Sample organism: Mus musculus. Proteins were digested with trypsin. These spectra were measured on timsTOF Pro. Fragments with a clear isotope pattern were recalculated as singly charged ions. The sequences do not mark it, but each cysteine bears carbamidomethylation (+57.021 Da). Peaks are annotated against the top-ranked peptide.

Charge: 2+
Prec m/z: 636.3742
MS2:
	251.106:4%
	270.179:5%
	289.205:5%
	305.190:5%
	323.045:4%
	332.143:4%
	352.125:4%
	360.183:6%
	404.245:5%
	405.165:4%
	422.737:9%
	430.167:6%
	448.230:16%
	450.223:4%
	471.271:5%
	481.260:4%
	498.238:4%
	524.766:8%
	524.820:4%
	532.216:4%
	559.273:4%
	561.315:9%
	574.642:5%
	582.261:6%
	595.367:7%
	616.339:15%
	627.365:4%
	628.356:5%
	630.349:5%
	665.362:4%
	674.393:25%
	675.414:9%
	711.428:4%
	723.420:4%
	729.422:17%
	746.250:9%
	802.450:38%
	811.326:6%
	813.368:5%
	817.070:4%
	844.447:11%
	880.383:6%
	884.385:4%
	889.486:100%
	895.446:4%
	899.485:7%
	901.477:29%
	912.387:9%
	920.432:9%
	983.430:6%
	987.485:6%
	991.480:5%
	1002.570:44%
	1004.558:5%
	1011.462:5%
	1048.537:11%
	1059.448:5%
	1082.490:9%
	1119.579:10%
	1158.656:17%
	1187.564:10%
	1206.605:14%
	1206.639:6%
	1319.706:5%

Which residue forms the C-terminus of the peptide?
R = arginine.

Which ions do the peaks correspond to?
448.230 y3; 561.315 y4; 674.393 y5; 802.450 y6; 889.486 y7; 1002.570 y8; 1158.656 y10; 270.179 b3; 711.428 b7; 627.365 prec-H2O++

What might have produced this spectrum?
LGVLSQLIWSR - confident, 99%

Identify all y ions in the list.
y3, y4, y5, y6, y7, y8 and y10.